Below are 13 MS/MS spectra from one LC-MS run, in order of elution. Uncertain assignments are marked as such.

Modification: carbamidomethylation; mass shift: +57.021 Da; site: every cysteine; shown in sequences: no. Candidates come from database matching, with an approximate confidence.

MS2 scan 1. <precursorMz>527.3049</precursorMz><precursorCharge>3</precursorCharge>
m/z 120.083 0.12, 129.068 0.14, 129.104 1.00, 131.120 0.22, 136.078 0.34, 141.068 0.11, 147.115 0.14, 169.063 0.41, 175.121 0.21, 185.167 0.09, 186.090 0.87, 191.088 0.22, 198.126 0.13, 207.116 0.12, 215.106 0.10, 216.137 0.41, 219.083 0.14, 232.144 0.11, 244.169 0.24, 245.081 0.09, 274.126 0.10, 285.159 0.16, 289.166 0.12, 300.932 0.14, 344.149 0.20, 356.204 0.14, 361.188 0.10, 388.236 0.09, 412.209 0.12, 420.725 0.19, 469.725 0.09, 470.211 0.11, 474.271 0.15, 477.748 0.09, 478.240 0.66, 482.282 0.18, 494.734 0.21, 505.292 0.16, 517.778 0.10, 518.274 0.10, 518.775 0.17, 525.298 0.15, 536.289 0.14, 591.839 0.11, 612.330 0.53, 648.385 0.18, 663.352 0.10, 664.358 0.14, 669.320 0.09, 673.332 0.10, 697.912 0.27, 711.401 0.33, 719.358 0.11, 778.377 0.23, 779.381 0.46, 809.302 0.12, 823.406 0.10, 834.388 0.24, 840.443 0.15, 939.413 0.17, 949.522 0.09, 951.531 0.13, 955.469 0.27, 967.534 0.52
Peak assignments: {"147.115": "y1 +K", "482.282": "y4 +PHT", "967.534": "y9", "591.839": "y11²⁺ +SK", "697.912": "y13²⁺ +VL", "186.090": "b2 +GQ", "285.159": "b3 +V", "129.104": "y1-H2O", "949.522": "y9-H2O", "169.063": "b2-NH3"}
Candidate peptides:
1. GQVLSKP[Oxidation]GTITPHTK | long shot, 35%

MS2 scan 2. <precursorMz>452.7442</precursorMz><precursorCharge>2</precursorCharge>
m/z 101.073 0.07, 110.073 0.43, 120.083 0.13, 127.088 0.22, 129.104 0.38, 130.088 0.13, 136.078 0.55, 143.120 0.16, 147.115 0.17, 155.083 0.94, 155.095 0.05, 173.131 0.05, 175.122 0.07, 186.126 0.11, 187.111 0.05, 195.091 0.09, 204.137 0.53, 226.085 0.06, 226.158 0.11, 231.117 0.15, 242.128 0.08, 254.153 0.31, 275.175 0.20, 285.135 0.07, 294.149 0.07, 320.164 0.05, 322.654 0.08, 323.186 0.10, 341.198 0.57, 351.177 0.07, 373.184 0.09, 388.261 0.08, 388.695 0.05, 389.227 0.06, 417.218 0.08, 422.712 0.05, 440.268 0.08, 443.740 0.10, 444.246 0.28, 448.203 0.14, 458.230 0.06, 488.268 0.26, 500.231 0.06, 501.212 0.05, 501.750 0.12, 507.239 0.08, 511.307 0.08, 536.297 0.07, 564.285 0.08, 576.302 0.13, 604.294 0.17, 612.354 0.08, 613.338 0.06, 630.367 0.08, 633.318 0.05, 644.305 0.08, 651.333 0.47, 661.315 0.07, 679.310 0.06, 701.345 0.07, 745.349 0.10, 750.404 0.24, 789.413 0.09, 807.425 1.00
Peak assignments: {"147.115": "y1 +K", "204.137": "y2 +G", "341.198": "y3 +H", "488.268": "y4 +F", "651.333": "y5 +Y", "750.404": "y6 +V", "807.425": "y7 +G", "155.083": "b2 +PG", "254.153": "b3 +V", "417.218": "b4 +Y", "564.285": "b5 +F", "701.345": "b6 +H", "351.177": "b6²⁺", "129.104": "y1-H2O", "130.088": "y1-NH3", "186.126": "y2-H2O", "187.111": "y2-NH3", "323.186": "y3-H2O", "127.088": "a2", "226.158": "a3", "536.297": "a5", "443.740": "precursor-H2O²⁺", "195.091": "int HG", "320.164": "int GVY", "448.203": "int YFH", "110.073": "immonium H", "120.083": "immonium F", "136.078": "immonium Y"}
Candidate peptides:
1. PGVYFHGK | near certain, 99%
Modified residues: none
Precursor mass error: +15.0 ppm
Intensity explained: 70%
Backbone bonds with an ion: 7 of 7
Termini: one end was not made by the enzyme
Stretches of unproven order: none

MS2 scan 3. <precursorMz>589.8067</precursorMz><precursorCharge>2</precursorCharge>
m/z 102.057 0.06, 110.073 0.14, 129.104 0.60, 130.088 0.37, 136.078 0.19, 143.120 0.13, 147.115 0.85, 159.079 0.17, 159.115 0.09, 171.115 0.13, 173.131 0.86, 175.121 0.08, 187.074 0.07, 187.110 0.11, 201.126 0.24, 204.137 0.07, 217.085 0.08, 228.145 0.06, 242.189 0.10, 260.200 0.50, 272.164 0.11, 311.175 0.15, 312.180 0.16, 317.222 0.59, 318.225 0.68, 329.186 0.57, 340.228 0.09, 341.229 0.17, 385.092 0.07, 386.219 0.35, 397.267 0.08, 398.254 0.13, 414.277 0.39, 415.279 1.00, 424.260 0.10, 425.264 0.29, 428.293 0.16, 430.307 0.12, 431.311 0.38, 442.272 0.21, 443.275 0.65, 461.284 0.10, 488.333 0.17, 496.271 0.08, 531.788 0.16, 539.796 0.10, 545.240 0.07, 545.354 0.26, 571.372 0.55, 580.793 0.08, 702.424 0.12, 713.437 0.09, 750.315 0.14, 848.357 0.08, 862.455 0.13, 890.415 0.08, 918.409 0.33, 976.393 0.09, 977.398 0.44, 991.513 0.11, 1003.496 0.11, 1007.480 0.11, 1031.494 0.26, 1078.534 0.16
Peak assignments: {"147.115": "y1 +K", "260.200": "y2 +I", "702.424": "y6", "862.455": "y7 +C", "1078.534": "y9 +SE", "187.110": "b2 +VS", "918.409": "b8", "1031.494": "b9 +I", "129.104": "y1-H2O", "130.088": "y1-NH3", "242.189": "y2-H2O", "159.115": "a2", "890.415": "a8", "1003.496": "a9", "580.793": "precursor-NH3²⁺", "102.057": "immonium E"}
Candidate peptides:
1. VSECSNIQIK via the M+1 peak | toss-up, 50%
2. VSECSNIQLK via the M+1 peak | toss-up, 50%
These differ only by I and L, which have the same mass.

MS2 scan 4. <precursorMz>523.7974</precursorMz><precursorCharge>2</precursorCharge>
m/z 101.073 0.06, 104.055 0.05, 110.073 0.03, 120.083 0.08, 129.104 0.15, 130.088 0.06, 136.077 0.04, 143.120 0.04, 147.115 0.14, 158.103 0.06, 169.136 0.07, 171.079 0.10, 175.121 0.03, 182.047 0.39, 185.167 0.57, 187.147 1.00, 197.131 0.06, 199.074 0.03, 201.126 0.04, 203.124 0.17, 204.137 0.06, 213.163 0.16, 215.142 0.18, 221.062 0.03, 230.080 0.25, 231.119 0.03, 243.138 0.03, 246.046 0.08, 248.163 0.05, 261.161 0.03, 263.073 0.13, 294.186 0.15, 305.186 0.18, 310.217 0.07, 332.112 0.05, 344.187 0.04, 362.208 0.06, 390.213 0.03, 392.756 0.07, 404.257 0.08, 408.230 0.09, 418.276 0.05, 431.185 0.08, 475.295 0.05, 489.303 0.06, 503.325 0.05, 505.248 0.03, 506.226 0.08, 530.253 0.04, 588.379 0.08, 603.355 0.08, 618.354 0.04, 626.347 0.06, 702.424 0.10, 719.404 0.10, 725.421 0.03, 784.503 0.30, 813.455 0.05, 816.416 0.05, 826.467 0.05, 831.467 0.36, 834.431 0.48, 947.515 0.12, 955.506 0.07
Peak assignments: {"147.115": "y1 +K", "204.137": "y2 +G", "305.186": "y3 +T", "404.257": "y4 +V", "503.325": "y5 +V", "618.354": "y6 +D", "719.404": "y7 +T", "834.431": "y8 +D", "947.515": "y9 +L", "213.163": "b2 +VL", "129.104": "y1-H2O", "130.088": "y1-NH3", "816.416": "y8-H2O", "185.167": "a2", "332.112": "int DTD", "431.185": "int DTDV"}
Candidate peptides:
1. VLDTDVVTGK | near certain, 99%
Modified residues: none
Precursor mass error: +14.0 ppm
Intensity explained: 32%
Backbone bonds with an ion: 9 of 9
Stretches of unproven order: none

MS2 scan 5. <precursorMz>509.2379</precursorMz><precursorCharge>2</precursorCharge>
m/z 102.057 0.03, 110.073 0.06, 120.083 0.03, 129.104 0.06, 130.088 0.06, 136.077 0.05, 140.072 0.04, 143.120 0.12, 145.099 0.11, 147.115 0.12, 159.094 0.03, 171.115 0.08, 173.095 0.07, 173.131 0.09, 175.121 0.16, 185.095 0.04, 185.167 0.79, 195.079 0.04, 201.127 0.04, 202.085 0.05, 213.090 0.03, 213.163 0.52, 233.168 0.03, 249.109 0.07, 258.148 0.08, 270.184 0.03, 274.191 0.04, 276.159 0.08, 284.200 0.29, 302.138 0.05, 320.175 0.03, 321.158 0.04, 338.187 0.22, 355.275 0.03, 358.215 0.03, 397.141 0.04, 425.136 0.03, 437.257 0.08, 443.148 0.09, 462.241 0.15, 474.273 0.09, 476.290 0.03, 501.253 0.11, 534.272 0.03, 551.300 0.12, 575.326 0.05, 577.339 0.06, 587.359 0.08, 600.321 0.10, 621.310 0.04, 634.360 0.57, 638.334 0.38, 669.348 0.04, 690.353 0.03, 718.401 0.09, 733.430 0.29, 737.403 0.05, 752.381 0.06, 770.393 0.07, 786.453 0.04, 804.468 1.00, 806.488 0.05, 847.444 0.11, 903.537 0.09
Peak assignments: {"147.115": "y1 +K", "276.159": "y2 +E", "462.241": "y3 +W", "575.326": "y4 +I", "690.353": "y5 +D", "213.090": "b2 +[Glu->pyro-Glu]-ET", "443.148": "b4 +DD", "129.104": "y1-H2O", "130.088": "y1-NH3", "258.148": "y2-H2O", "195.079": "b2-H2O", "425.136": "b4-H2O", "185.095": "a2", "102.057": "immonium E", "159.094": "immonium W"}
Candidate peptides:
1. [Glu->pyro-Glu]-ETDDIWEK | long shot, 35%

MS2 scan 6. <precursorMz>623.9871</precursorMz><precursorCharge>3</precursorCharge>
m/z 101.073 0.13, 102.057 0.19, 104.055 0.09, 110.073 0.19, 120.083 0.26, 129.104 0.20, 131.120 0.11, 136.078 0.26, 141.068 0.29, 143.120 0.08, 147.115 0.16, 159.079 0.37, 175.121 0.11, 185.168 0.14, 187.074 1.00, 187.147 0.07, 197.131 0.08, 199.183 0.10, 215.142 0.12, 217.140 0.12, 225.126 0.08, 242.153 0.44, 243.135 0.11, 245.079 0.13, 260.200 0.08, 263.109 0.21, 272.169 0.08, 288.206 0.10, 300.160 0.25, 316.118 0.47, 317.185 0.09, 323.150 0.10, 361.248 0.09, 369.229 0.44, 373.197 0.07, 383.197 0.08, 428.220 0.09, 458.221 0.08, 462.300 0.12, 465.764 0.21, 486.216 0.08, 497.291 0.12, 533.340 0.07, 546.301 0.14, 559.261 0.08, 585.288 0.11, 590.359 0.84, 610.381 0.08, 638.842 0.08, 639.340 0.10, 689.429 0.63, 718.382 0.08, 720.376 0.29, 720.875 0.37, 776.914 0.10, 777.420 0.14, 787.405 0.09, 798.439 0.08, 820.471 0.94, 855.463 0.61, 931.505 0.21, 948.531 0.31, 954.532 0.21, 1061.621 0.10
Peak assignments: {"175.121": "y1 +R", "369.229": "y3 +PP", "497.291": "y4 +Q", "610.381": "y5 +L", "798.439": "y7 +GM", "855.463": "y8 +G", "954.532": "y9 +V", "546.301": "y10²⁺ +H", "638.842": "y12²⁺ +AN", "720.376": "y13²⁺ +Y", "776.914": "y14²⁺ +L", "187.074": "b2 +AD", "316.118": "b3 +E", "159.079": "a2", "323.150": "int ANH", "373.197": "int MLQ", "486.216": "int YANH", "101.073": "immonium Q", "102.057": "immonium E", "104.055": "immonium M", "110.073": "immonium H", "136.078": "immonium Y", "639.340": "y12²⁺ isotope", "720.875": "y13²⁺ isotope", "777.420": "y14²⁺ isotope"}
Candidate peptides:
1. ADELYANHVGGMLQPPR via the M+2 peak | near certain, 99%
Modified residues: none
Intensity explained: 44%
Backbone bonds with an ion: 12 of 16
Stretches of unproven order: A1-D2, A6-N7, G11-M12

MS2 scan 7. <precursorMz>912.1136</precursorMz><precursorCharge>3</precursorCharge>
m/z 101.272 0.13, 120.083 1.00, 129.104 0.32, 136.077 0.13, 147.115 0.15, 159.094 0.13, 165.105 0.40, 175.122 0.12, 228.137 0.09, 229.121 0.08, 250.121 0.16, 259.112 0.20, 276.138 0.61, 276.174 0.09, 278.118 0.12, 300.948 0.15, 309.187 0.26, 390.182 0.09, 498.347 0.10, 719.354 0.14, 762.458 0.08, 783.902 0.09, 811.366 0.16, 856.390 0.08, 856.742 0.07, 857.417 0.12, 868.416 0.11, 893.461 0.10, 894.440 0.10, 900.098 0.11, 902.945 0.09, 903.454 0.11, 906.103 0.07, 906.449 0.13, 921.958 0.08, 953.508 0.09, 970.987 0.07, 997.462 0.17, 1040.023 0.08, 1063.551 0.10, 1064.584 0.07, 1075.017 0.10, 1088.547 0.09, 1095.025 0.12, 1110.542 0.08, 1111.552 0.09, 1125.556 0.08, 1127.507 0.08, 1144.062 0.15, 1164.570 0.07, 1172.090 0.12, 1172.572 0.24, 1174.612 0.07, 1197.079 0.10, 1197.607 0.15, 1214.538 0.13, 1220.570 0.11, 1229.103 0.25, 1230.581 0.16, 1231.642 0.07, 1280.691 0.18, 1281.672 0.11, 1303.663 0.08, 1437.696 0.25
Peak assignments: {"147.115": "y1 +K", "868.416": "y7", "997.462": "y8 +E", "1110.542": "y9 +I", "1437.696": "y12 +PTE", "719.354": "y12²⁺", "970.987": "y16²⁺", "1095.025": "y18²⁺ +TM[Oxidation]", "1229.103": "y21²⁺ +NGP", "276.138": "b2 +FQ", "390.182": "b3 +N", "129.104": "y1-H2O", "276.174": "y2-H2O", "1220.570": "y21-NH3²⁺", "259.112": "b2-NH3", "120.083": "immonium F", "1111.552": "y9 isotope"}
Candidate peptides:
1. FQNGPTM[Oxidation]VEFKPTEIESEEQTFK via the M+2 peak | very likely, 90%
Modified residues: oxidation on M7
Intensity explained: 41%
Backbone bonds with an ion: 9 of 22
Source protein: Uncharacterized protein (CKN69_01125, A0A7Z8G6S8)
Stretches of unproven order: F1-Q2, G4-P5, T6-M7, V8-K11, P12-E14, S17-F22

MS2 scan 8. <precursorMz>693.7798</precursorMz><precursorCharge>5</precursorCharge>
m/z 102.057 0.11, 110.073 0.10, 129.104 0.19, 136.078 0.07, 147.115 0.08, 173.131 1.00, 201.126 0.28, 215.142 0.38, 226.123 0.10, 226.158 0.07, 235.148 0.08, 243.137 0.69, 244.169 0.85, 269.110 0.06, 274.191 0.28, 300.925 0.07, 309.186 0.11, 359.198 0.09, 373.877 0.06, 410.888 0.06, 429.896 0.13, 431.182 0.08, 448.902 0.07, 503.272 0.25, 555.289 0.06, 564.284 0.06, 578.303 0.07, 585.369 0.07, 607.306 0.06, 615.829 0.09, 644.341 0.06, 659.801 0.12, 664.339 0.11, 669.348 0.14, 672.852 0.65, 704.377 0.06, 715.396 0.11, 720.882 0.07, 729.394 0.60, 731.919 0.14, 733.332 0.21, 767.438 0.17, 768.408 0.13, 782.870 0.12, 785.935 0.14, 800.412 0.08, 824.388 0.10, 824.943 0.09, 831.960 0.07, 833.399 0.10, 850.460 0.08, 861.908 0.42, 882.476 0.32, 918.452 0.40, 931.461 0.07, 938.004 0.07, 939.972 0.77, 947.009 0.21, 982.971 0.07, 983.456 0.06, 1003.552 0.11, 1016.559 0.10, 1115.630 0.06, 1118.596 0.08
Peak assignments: {"147.115": "y1 +K", "244.169": "y2 +P", "359.198": "y3 +D", "585.369": "y5 +LI", "1016.559": "y9", "1115.630": "y10 +V", "731.919": "y13²⁺ +PIH", "767.438": "y14²⁺ +A", "831.960": "y15²⁺ +E", "882.476": "y16²⁺ +T", "947.009": "y17²⁺ +E", "1003.552": "y18²⁺ +L", "503.272": "b9²⁺", "615.829": "b11²⁺ +PQ", "410.888": "b11³⁺", "644.341": "b12²⁺ +G", "429.896": "b12³⁺", "672.852": "b13²⁺ +G", "448.902": "b13³⁺", "729.394": "b14²⁺ +I", "785.935": "b15²⁺ +L", "850.460": "b16²⁺ +E", "129.104": "y1-H2O", "226.158": "y2-H2O", "938.004": "y17-H2O²⁺", "664.339": "b13-NH3²⁺", "720.882": "b14-NH3²⁺", "215.142": "int LE-CO", "226.123": "int PQ", "243.137": "int LE", "431.182": "int ETEA", "102.057": "immonium E", "110.073": "immonium H"}
Candidate peptides:
1. KHQKPNSANPQGGILETEAPIHVSNVMLIDPK via the M+2 peak | near certain, 99%
Modified residues: none
Intensity explained: 54%
Backbone bonds with an ion: 16 of 31
Source protein: Large ribosomal subunit protein uL24 (rplX, A0A2R7ZTV3)
Stretches of unproven order: K1-N9, P10-Q11, P20-H22, S24-M27

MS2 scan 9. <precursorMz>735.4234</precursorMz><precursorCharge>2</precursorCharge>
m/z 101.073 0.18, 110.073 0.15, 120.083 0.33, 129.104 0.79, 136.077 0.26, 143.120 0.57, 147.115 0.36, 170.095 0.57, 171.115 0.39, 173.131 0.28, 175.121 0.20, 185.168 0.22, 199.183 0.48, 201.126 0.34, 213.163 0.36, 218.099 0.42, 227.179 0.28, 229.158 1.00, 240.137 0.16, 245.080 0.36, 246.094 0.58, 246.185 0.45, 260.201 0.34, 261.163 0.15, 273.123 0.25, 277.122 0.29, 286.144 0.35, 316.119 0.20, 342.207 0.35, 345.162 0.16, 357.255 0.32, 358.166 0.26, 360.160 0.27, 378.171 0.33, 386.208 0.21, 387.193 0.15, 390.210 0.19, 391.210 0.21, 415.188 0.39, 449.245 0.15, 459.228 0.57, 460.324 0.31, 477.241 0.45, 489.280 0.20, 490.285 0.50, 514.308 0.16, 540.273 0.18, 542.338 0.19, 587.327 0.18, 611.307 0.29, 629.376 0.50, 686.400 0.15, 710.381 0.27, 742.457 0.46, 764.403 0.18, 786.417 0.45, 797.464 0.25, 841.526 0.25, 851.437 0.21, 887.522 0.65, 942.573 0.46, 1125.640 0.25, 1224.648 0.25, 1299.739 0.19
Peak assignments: {"229.158": "y2 +PL", "357.255": "y3 +K", "542.338": "y5 +GQ", "629.376": "y6 +S", "742.457": "y7 +I", "841.526": "y8 +V", "942.573": "y9 +T", "1299.739": "y12 +DEL", "171.115": "b2 +AV", "286.144": "b3 +D", "415.188": "b4 +E", "611.307": "b6-H2O", "710.381": "b7-H2O", "143.120": "a2", "387.193": "a4", "273.123": "int SGQ", "358.166": "int DEL", "386.208": "int ISGQ", "101.073": "immonium Q"}
Candidate peptides:
1. AVDELTVISGQKPL | near certain, 99%
Modified residues: none
Precursor mass error: +12.6 ppm
Intensity explained: 32%
Backbone bonds with an ion: 10 of 13
Source protein: Large ribosomal subunit protein uL5 (rplE, A0A2R7ZU81)
Termini: one end was not made by the enzyme
Stretches of unproven order: A1-V2, G10-Q11, P13-L14

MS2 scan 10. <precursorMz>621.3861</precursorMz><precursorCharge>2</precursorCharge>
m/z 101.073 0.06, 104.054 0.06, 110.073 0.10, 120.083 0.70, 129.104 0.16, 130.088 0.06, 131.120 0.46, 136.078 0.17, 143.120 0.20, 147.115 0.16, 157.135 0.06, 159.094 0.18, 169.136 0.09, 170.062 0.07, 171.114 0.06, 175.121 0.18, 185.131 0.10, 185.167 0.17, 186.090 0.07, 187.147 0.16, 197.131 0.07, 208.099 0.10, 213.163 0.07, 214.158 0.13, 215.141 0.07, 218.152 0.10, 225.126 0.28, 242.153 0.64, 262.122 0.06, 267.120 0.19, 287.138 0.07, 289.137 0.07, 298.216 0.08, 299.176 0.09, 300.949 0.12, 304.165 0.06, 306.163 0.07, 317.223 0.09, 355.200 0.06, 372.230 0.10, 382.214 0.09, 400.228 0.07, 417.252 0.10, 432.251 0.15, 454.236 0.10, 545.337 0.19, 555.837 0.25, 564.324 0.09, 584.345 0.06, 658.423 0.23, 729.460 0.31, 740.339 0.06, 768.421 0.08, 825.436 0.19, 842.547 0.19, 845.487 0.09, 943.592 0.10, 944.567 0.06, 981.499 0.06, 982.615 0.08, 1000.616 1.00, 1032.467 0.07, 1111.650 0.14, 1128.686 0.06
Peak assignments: {"147.115": "y1 +K", "218.152": "y2 +A", "317.223": "y3 +V", "432.251": "y4 +D", "545.337": "y5 +L", "658.423": "y6 +L", "729.460": "y7 +A", "842.547": "y8 +L", "943.592": "y9 +T", "1000.616": "y10 +G", "1128.686": "y11 +Q", "242.153": "b2 +IQ", "299.176": "b3 +G", "400.228": "b4 +T", "584.345": "b6 +LA", "129.104": "y1-H2O", "130.088": "y1-NH3", "982.615": "y10-H2O", "1111.650": "y11-NH3", "555.837": "y11-H2O²⁺", "225.126": "b2-NH3", "382.214": "b4-H2O", "214.158": "a2", "372.230": "a4", "143.120": "int VA-CO", "157.135": "int LA-CO", "171.114": "int VA", "185.131": "int LA", "186.090": "int QG", "187.147": "int TL-CO", "197.131": "int TL-H2O", "215.141": "int TL", "287.138": "int QGT", "298.216": "int LAL", "101.073": "immonium Q"}
Candidate peptides:
1. IQGTLALLDVAK | near certain, 99%
Modified residues: none
Precursor mass error: +14.9 ppm
Intensity explained: 60%
Backbone bonds with an ion: 11 of 11
Termini: one end was not made by the enzyme
Stretches of unproven order: none

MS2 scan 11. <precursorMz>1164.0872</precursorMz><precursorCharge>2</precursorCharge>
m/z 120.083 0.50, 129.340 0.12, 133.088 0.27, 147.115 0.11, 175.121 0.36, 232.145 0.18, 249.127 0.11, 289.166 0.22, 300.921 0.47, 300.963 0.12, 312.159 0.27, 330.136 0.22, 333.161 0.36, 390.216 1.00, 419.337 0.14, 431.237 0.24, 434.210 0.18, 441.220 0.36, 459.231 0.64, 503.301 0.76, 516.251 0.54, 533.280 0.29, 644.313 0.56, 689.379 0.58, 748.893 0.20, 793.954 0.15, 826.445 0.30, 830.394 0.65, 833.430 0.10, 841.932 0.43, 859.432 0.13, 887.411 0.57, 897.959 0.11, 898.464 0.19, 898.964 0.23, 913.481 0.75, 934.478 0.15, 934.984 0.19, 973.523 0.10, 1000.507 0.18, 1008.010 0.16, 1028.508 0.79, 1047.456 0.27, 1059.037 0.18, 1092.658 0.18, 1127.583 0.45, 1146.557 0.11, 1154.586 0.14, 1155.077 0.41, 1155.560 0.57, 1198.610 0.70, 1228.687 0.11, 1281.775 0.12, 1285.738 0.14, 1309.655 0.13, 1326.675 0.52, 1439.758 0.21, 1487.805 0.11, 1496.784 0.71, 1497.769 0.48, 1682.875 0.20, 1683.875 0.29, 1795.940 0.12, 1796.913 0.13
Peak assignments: {"175.121": "y1 +R", "289.166": "y2 +N", "390.216": "y3 +T", "503.301": "y4 +I", "689.379": "y5 +W", "826.445": "y6 +H", "913.481": "y7 +S", "1028.508": "y8 +D", "1127.583": "y9 +V", "1198.610": "y10 +A", "1326.675": "y11 +Q", "1439.758": "y12 +L", "1496.784": "y13 +G", "748.893": "y13²⁺", "1682.875": "y14 +W", "841.932": "y14²⁺", "1059.037": "y18²⁺", "312.159": "b3 +E[Dehydrated]VT", "459.231": "b4 +F", "516.251": "b5 +G", "1309.655": "y11-NH3", "833.430": "y14-NH3²⁺", "441.220": "b4-H2O", "431.237": "a4", "1155.077": "precursor-H2O²⁺", "1155.560": "precursor-NH3²⁺", "249.127": "int TF", "120.083": "immonium F", "1683.875": "y14 isotope"}
Candidate peptides:
1. E[Dehydrated]VTFGEWGLQAVDSHWITNR | toss-up, 55%
2. EVT[Dehydrated]FGEWGLQAVDSHWITNR | long shot, 20%
3. EVTFGE[Dehydrated]WGLQAVDSHWITNR | long shot, 5%
Same sequence; the site is what is uncertain.

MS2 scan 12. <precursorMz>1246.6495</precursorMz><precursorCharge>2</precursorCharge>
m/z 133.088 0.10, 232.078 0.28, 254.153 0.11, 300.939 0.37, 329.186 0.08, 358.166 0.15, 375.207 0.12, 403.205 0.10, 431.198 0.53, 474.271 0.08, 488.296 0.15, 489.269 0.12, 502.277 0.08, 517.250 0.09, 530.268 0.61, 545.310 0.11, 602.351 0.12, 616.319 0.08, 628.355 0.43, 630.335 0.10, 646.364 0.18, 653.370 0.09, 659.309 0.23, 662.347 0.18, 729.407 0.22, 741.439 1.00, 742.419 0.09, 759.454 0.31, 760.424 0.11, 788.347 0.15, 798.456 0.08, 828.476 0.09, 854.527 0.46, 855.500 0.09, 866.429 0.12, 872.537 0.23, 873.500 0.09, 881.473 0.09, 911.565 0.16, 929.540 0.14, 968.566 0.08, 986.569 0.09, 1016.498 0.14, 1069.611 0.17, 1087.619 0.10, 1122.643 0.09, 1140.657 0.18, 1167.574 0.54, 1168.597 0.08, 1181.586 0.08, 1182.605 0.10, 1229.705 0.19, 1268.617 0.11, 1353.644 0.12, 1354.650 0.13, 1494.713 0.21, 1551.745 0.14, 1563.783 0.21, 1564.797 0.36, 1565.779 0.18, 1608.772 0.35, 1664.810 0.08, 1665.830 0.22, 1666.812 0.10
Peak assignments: {"662.347": "y5", "1181.586": "y10", "1353.644": "y12 +GN[Deamidated]", "1563.783": "y14 +PI", "1664.810": "y15 +T", "729.407": "b8", "828.476": "b9 +V", "1665.830": "b18-H2O", "1666.812": "b18-NH3", "1354.650": "y12 isotope", "1564.797": "y14 isotope"}
Candidate peptides:
1. VVITGMGAVTPIGN[Deamidated]SVDAFWESLK | toss-up, 40%

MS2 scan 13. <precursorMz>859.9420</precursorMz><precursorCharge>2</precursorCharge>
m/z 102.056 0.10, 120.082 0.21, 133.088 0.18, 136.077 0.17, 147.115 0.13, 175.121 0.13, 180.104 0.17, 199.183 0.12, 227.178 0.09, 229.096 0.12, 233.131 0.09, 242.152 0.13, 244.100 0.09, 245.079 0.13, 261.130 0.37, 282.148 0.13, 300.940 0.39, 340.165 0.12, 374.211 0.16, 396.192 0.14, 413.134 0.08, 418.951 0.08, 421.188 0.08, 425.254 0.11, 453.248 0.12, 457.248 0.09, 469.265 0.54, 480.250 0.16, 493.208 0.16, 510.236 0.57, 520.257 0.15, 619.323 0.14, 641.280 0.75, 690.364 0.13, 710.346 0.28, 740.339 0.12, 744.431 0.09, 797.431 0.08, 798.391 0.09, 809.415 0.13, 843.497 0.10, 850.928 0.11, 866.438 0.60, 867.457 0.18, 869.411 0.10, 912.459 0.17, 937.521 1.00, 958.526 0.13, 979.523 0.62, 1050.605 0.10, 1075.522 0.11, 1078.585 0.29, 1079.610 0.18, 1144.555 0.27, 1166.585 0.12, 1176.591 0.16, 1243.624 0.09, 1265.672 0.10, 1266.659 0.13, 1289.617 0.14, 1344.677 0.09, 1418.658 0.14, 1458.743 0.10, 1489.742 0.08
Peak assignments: {"147.115": "y1 +K", "480.250": "y4 +GFE", "710.346": "y6 +TE", "809.415": "y7 +V", "866.438": "y8 +G", "979.523": "y9 +I", "1078.585": "y10 +V", "282.148": "b3 +AN[Ammonia-loss]L", "396.192": "b4 +N", "510.236": "b5 +N", "641.280": "b6 +M", "493.208": "b5-NH3", "850.928": "precursor-H2O²⁺", "102.056": "immonium E", "120.082": "immonium F"}
Candidate peptides:
1. AN[Ammonia-loss]LNNMVIGVTEGFEK | likely, 65%

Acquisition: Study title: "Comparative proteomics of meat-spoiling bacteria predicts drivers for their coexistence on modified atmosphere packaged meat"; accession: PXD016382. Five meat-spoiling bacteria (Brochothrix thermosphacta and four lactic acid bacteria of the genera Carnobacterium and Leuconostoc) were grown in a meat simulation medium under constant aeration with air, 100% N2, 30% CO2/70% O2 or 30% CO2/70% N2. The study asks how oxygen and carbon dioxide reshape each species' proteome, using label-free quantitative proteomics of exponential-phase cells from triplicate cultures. Sample conditions: material: bacterial cells; medium: meat simulation medium; time: exponential growth phase. Protease: trypsin. Measured on Q Exactive HF-X (HCD).